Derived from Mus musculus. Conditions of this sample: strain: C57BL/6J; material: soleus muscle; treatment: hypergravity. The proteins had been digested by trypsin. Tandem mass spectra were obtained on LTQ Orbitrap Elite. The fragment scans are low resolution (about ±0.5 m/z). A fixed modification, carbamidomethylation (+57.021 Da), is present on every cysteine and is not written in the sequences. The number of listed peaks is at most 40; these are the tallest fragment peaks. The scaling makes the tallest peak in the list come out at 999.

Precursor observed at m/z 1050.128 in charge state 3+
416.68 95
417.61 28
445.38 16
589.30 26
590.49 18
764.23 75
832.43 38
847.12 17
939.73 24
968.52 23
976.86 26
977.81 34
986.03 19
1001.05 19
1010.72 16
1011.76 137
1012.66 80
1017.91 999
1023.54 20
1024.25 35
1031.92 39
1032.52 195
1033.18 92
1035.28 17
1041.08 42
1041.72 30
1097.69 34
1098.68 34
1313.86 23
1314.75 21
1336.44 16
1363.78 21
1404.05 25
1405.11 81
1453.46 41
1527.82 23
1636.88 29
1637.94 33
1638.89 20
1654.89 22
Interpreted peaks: 832.43 (y7+); 416.68 (y7++); 1363.78 (y23++); 1453.46 (b24++); 1032.52 (b9-H3PO4+); 977.81 (b16-H2O++); 1404.05 (b24-H3PO4++); 1017.91 (precursor-H3PO4+++)
Call: RVS[Phospho]VCAETFNPDEEEEDNDPRVVHPK
Certainty: leaning
Precursor neutral mass: 3147.362 Da